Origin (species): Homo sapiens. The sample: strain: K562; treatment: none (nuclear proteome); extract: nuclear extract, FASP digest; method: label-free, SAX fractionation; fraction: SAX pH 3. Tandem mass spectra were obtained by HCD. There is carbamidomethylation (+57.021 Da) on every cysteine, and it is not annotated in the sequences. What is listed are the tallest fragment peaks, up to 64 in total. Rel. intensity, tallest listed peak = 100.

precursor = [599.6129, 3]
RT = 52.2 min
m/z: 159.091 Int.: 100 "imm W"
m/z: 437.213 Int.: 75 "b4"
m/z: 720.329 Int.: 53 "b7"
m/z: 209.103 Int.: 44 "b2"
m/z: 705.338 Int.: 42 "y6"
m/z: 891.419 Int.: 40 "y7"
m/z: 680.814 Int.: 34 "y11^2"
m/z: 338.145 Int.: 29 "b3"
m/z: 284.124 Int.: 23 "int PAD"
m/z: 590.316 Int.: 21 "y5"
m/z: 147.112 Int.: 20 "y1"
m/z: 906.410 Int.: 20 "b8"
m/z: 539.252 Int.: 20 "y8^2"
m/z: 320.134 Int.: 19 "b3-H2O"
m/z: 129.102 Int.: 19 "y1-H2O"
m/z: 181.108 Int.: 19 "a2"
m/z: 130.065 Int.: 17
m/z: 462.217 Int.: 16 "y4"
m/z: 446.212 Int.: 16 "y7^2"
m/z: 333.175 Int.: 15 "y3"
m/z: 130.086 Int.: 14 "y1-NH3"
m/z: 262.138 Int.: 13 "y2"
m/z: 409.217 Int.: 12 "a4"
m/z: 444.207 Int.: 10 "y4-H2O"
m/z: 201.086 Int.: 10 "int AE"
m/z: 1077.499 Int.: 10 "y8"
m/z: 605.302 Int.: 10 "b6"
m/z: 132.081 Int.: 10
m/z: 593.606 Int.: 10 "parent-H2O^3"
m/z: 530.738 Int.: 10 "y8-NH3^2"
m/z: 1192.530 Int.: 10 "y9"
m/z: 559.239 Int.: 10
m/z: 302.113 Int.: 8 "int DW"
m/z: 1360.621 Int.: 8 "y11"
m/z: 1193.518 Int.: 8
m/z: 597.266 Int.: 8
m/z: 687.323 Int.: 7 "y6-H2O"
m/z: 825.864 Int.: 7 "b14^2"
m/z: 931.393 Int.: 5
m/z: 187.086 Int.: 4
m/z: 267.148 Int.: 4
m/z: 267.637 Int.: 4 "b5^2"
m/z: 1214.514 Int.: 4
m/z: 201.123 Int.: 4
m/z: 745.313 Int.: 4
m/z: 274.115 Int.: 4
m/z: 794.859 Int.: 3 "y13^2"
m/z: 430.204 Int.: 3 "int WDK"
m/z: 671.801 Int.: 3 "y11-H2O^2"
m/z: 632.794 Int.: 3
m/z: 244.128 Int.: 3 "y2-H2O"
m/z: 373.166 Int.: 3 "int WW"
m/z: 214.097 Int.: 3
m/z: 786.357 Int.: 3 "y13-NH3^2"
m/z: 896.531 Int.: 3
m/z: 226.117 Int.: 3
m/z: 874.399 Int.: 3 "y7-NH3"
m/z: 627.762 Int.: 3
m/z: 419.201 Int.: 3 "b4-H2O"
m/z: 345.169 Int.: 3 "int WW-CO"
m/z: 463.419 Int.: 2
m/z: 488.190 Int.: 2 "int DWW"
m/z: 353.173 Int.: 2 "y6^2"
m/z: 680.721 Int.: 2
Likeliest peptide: HAEVPADWWDKEADK - 99%
Mods: none | Elemental formula: C81H113N21O26 | Monoisotopic mass: 1795.8166 Da | Precursor mass error: +0.2 ppm | Bond coverage: 13 of 14 | Protein: Chromodomain-helicase-DNA-binding protein 7 (CHD7, Q9P2D1) | Order not shown by the fragments: H1-A2